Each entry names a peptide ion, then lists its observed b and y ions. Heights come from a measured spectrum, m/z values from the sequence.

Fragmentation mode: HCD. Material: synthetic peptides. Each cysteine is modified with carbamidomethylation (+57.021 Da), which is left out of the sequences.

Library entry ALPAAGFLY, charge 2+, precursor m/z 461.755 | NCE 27
182.081	999	y(1)
185.128	147	b(2)
295.165	132	y(2)
424.255	38	b(5)
481.277	82	b(6)
628.345	351	b(7)
738.382	185	y(7)
741.429	72	b(8)

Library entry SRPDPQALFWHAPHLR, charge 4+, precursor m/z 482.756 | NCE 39
175.119	239	y(1)
228.614	20	b(4)^2
244.140	120	b(2)
244.142	120	y(6)^3
277.140	36	b(5)^2
288.203	45	y(2)
341.169	43	b(6)^2
355.191	20	y(8)^3
365.709	213	y(6)^2
425.262	27	y(3)
456.220	999	b(4)
458.749	69	y(7)^2
459.251	38	y(11)^3
522.315	504	y(4)
532.283	55	y(8)^2
553.273	77	b(5)
588.825	28	y(9)^2
593.352	511	y(5)
624.343	26	y(10)^2
681.331	125	b(6)
730.411	343	y(6)
752.369	81	b(7)
752.378	81	b(13)^2
916.490	105	y(7)
1063.558	42	y(8)

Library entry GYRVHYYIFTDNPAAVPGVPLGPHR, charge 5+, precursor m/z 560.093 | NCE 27
175.119	38	y(1)
205.119	14	y(3)^2
233.630	15	y(4)^2
307.164	6	b(5)^2
310.515	198	y(9)^3
338.698	481	y(6)^2
343.538	11	y(10)^3
377.193	7	b(3)
388.232	38	y(7)^2
388.696	17	b(6)^2
409.231	60	y(3)
416.743	17	y(8)^2
423.247	45	y(13)^3
461.261	4	y(14)^3
465.269	999	y(9)^2
466.252	249	y(4)
470.227	58	b(7)^2
476.262	10	b(4)
510.577	42	b(12)^3
514.804	63	y(10)^2
526.769	92	b(8)^2
542.928	49	b(13)^3
550.322	37	y(11)^2
566.607	44	b(14)^3
579.336	86	y(5)
585.841	7	y(12)^2
590.286	15	b(15)^3
600.303	86	b(9)^2
613.320	40	b(5)
634.367	23	y(13)^2
650.827	56	b(10)^2
676.389	714	y(6)
708.341	325	b(11)^2
765.362	988	b(12)^2
775.457	19	y(7)
776.384	31	b(6)
813.889	20	b(13)^2
832.479	56	y(8)
849.407	84	b(14)^2
884.926	111	b(15)^2
929.532	104	y(9)
934.460	18	b(16)^2
939.447	25	b(7)
1052.531	39	b(8)
1199.600	13	b(9)
1415.674	9	b(11)

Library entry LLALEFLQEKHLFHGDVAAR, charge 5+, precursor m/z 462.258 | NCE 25
175.119	65	y(1)
227.175	226	b(2)
246.156	38	y(2)
298.213	107	b(3)
317.193	58	y(3)
363.188	85	y(7)^2
374.865	21	y(10)^3
411.297	29	b(4)
416.262	57	y(4)
417.563	31	y(11)^3
436.722	46	y(8)^2
460.577	24	y(12)^3
493.264	31	y(9)^2
503.264	316	y(13)^3
531.289	29	y(5)
540.339	28	b(5)
540.958	352	y(14)^3
561.794	36	y(10)^2
588.310	70	y(6)
589.981	572	y(15)^3
625.841	43	y(11)^2
632.995	999	y(16)^3
670.690	380	y(17)^3
690.363	60	y(12)^2
694.369	176	y(18)^3
754.392	76	y(13)^2
810.934	35	y(14)^2

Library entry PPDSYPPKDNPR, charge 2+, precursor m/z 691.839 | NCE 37
175.119	66	y(1)
310.140	83	b(3)
386.215	249	y(3)
397.172	75	b(4)
412.225	266	y(7)^2
643.312	277	y(11)^2
726.389	234	y(6)
823.442	999	y(7)
1188.564	98	y(10)

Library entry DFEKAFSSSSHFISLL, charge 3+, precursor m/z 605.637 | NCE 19
132.102	831	y(1)
245.186	158	y(2)
263.103	32	b(2)
332.218	68	y(3)
392.145	29	b(3)
495.766	8	y(9)^2
591.277	10	b(5)
612.270	28	b(11)^2
685.804	153	b(12)^2
738.346	18	b(6)
742.346	424	b(13)^2
785.862	999	b(14)^2
825.378	69	b(7)
842.404	961	b(15)^2
912.410	9	b(8)
990.525	7	y(9)

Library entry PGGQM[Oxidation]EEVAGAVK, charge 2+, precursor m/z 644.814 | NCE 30
147.113	999	y(1)
155.081	451	b(2)
212.103	251	b(3)
246.181	709	y(2)
317.218	138	y(3)
340.162	485	b(4)
374.240	587	y(4)
445.277	623	y(5)
475.237	63	y(9)^2
487.197	293	b(5)
539.266	96	y(10)^2
544.345	336	y(6)
567.777	87	y(11)^2
596.287	239	y(12)^2
616.240	166	b(6)
673.388	304	y(7)
745.282	321	b(7)
802.430	471	y(8)
844.351	403	b(8)
915.388	258	b(9)
949.466	420	y(9)
972.409	285	b(10)
1043.446	615	b(11)
1077.525	47	y(10)
1134.546	244	y(11)
1142.515	260	b(12)
1191.567	440	y(12)

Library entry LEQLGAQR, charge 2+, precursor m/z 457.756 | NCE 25
175.119	60	y(1)
216.122	24	y(4)^2
243.134	539	b(2)
272.664	23	y(5)^2
303.178	105	y(2)
336.693	200	y(6)^2
371.193	449	b(3)
374.215	93	y(3)
401.214	46	y(7)^2
431.236	947	y(4)
484.277	70	b(4)
541.298	11	b(5)
544.320	612	y(5)
612.335	7	b(6)
672.379	999	y(6)
740.394	4	b(7)
801.421	183	y(7)

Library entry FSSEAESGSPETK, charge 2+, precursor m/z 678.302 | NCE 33
147.113	65	y(1)
235.108	342	b(2)
248.160	298	y(2)
322.140	42	b(3)
377.203	29	y(3)
451.182	73	b(4)
453.214	5	y(9)^2
474.256	905	y(4)
522.219	46	b(5)
561.288	148	y(5)
618.309	427	y(6)
651.262	31	b(6)
705.341	999	y(7)
738.294	7	b(7)
795.316	6	b(8)
834.384	764	y(8)
882.348	8	b(9)
905.421	928	y(9)
1034.464	237	y(10)
1121.496	556	y(11)
1208.528	245	y(12)

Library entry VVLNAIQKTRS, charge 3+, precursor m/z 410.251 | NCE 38
106.050	11	y(1)
199.144	231	b(2)
246.150	3	y(4)^2
262.151	97	y(2)
310.180	43	y(5)^2
312.228	6	b(3)
363.199	309	y(3)
366.722	106	y(6)^2
402.240	156	y(7)^2
459.262	187	y(8)^2
491.294	464	y(4)
515.804	109	y(9)^2
565.338	14	y(10)^2
619.352	999	y(5)
732.436	465	y(6)
803.473	411	y(7)
917.516	372	y(8)
1030.600	24	y(9)

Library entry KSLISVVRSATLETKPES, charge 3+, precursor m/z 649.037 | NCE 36
106.050	17	y(1)
216.134	82	b(2)
235.092	58	y(2)
329.218	66	b(3)
332.145	999	y(3)
442.302	52	b(4)
460.240	77	y(4)
521.324	19	b(10)^2
529.334	7	b(5)
561.288	54	y(5)
571.848	30	b(11)^2
609.820	8	y(11)^2
628.390	27	b(12)^2
628.403	27	b(6)
659.354	12	y(12)^2
690.330	17	y(6)
692.912	63	b(13)^2
708.888	28	y(13)^2
727.471	7	b(7)
743.435	50	b(14)^2
752.404	128	y(14)^2
803.415	13	y(7)
807.483	33	b(15)^2
808.946	68	y(15)^2
865.488	64	y(16)^2
909.004	119	y(17)^2
1041.641	15	b(10)
1142.689	11	b(11)
1255.773	9	b(12)
1384.816	15	b(13)
1485.864	34	b(14)

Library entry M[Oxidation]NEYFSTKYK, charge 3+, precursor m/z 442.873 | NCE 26
147.113	154	y(1)
219.639	32	y(3)^2
262.086	262	b(2)
270.163	123	y(4)^2
310.176	308	y(2)
313.679	381	y(5)^2
387.213	632	y(6)^2
391.128	338	b(3)
438.271	200	y(3)
468.745	476	y(7)^2
533.266	253	y(8)^2
539.319	454	y(4)
554.192	309	b(4)
590.288	333	y(9)^2
626.351	999	y(5)
701.260	51	b(5)
773.419	331	y(6)
936.483	148	y(7)

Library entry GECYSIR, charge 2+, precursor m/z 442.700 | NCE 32
175.119	331	y(1)
187.071	242	b(2)
288.203	84	y(2)
347.102	80	b(3)
349.668	103	y(5)^2
375.235	658	y(3)
538.298	731	y(4)
698.329	999	y(5)